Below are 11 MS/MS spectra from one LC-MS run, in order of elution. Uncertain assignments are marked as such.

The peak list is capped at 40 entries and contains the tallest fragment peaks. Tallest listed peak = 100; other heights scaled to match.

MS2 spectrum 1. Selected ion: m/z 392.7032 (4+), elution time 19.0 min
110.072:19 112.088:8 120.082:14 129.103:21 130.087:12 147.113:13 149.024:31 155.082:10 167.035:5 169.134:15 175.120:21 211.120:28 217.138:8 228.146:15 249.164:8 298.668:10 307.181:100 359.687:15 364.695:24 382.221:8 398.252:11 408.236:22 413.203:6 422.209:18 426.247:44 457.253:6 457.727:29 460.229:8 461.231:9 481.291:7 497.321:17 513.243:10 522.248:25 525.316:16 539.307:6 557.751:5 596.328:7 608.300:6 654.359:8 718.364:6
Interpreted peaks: immonium R-NH3 = 112.088; internal GP = 155.082; y1 = 175.120; b2-NH3 = 211.120; b2 = 228.146; y5-NH3++ = 298.668; y5++ = 307.181; y6++ = 364.695; internal PQR = 382.221; a4 = 398.252; b4-H2O = 408.236; y7-H2O++ = 413.203; y7++ = 422.209; b4 = 426.247; y8++ = 457.727; a5 = 497.321; y9-H2O++ = 513.243; y9++ = 522.248; b5 = 525.316; y4-NH3 = 539.307; y5-NH3 = 596.328; b6 = 654.359
Peptide call: ARPTVEADDGPQRR [0.99]

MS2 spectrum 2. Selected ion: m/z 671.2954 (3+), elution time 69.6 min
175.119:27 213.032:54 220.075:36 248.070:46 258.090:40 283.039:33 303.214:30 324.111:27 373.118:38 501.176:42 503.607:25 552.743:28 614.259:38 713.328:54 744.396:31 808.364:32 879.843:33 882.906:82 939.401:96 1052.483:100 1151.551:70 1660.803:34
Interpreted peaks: a2 = 220.075; b2 = 248.070; internal C[Carbamidomethyl]P = 258.090; y2 = 303.214; internal PC[Carbamidomethyl]D = 373.118; internal PC[Carbamidomethyl]DQ = 501.176; internal PC[Carbamidomethyl]DQL = 614.259; internal PC[Carbamidomethyl]DQLV = 713.328; y6 = 808.364; y14++ = 882.906; y7 = 939.401; y8 = 1052.483; y9 = 1151.551
Peptide call: SC[Carbamidomethyl]PC[Carbamidomethyl]DQLVLMTC[Carbamidomethyl]EDRK [0.90]

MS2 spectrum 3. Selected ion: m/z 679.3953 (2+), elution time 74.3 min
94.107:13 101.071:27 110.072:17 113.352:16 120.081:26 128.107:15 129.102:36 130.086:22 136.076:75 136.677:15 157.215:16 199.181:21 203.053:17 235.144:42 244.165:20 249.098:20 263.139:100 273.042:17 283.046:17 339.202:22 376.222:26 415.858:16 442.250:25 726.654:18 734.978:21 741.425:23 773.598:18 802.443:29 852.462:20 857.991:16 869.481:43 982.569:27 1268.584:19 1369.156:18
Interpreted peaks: immonium Q = 101.071; y1-H2O = 129.102; y1-NH3 = 130.086; immonium Y = 136.076; a2 = 235.144; y2 = 244.165; b2 = 263.139; internal LQP = 339.202; b3 = 376.222; y7 = 741.425; y8-NH3 = 852.462; y8 = 869.481; y9 = 982.569
Peptide call: VYIIQAQGLQPK [0.90]

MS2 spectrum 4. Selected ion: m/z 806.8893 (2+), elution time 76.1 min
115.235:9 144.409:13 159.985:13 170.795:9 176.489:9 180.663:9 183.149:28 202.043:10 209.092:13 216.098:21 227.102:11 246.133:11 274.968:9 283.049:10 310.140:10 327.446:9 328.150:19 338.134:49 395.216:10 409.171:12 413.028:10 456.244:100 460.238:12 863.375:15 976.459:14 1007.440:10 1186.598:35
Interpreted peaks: b2-H2O = 209.092; b2 = 227.102; internal DPP = 310.140; a3 = 328.150; b3-H2O = 338.134; b4-H2O = 409.171; y4 = 456.244; y7 = 863.375; y8 = 976.459; y10 = 1186.598
Peptide call: EPEAPILYEDPPDK [0.90]

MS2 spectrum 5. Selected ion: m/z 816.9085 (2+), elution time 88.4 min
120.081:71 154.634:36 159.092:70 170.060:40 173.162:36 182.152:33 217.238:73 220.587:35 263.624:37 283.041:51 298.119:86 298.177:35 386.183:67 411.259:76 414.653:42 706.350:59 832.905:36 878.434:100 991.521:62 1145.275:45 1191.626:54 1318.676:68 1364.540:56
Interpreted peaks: immonium F = 120.081; immonium W = 159.092; b2-NH3 = 298.119; b3 = 386.183; y6 = 706.350; y8 = 878.434; y9 = 991.521; y12 = 1318.676
Peptide call: WQAQQLATPEAFSR [0.90]

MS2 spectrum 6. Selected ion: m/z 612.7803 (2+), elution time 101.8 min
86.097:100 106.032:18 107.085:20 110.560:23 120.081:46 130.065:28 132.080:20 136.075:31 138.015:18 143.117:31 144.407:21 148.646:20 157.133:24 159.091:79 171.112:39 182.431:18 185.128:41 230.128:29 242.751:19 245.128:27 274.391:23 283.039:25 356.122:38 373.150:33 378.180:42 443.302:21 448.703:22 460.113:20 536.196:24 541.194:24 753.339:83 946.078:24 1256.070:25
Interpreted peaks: immonium F = 120.081; immonium W = 159.091; a2 = 230.128; b3 = 373.150; y3 = 378.180; internal PFMC[Carbamidomethyl] = 536.196; y6 = 753.339
Peptide call: WADVPFMC[Carbamidomethyl]AK [0.90]

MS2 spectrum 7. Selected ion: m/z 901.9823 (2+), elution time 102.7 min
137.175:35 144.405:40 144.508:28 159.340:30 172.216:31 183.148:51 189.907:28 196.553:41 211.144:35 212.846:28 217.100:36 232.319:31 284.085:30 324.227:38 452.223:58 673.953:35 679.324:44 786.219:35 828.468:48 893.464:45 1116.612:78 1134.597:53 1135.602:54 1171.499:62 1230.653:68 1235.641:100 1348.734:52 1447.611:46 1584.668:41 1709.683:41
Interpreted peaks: a2 = 217.100; internal PLL = 324.227; y6 = 679.324; y16++ = 828.468; y8 = 893.464; y11 = 1134.597; y11 13C = 1135.602; y12 = 1235.641; y13 = 1348.734
Peptide call: M[Oxidation]PPLLTGALTISTQSEK [0.90]

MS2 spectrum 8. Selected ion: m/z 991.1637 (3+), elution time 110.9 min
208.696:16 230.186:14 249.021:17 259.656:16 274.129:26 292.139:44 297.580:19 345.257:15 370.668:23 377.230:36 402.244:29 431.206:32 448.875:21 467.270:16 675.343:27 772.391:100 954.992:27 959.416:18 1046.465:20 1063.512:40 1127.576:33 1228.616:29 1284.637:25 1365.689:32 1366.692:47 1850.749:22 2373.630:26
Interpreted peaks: b3-H2O = 274.129; b3 = 292.139; y3 = 402.244; internal PFW = 431.206; y6 = 675.343; y7 = 772.391; y17++ = 954.992; b11 = 1063.512; y11 = 1127.576; y12 = 1228.616; y13 = 1365.689; y13 13C = 1366.692
Peptide call: GPHLSQTDGGIPFWIHTGNAIPSADQVR [0.90]

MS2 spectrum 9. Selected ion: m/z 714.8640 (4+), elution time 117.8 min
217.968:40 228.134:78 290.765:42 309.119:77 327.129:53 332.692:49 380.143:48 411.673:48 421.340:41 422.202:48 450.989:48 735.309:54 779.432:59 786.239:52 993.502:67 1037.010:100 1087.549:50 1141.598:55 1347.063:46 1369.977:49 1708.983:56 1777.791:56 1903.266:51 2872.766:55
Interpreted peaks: b4-H2O = 327.129; y6-H2O++ = 332.692; y7 = 779.432; y18++ = 993.502; y19++ = 1037.010; y10 = 1141.598
Peptide call: EGGTIINVSSMAAFLHSPHQPVYTATK [0.60]

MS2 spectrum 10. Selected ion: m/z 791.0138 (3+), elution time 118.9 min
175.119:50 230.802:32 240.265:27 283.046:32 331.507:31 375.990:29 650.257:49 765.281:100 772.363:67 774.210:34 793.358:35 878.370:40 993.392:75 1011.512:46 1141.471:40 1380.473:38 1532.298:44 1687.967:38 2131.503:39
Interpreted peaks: y1 = 175.119; y5 = 650.257; y6 = 765.281; b7 = 772.363; y7 = 878.370; y8 = 993.392
Peptide call: EFASSHIPGASFFDIDEC[Carbamidomethyl]ADR [0.90]

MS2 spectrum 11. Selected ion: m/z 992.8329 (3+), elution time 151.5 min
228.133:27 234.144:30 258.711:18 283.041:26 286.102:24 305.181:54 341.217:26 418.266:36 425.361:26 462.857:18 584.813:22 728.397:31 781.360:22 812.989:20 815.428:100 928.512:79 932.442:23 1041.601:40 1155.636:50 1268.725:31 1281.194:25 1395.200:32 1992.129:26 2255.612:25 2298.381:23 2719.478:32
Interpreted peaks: internal LN = 228.133; y2 = 234.144; b3-H2O = 286.102; y3 = 305.181; internal LLN = 341.217; y4 = 418.266; y6 = 728.397; y7 = 815.428; y8 = 928.512; y9 = 1041.601; y10 = 1155.636; y11 = 1268.725
Peptide call: STDDTTAEEFRDLLNLNLISYFLASK [0.90]

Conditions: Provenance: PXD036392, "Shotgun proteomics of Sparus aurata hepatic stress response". Derived from Sparus aurata. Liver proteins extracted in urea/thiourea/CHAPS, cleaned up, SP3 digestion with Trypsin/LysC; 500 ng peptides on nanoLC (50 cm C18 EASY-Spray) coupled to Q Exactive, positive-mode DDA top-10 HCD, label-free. Recorded for this sample: material: liver; trial: overcrowding; time: 54 days. Proteolysis was carried out with trypsin. Spectra from Q Exactive.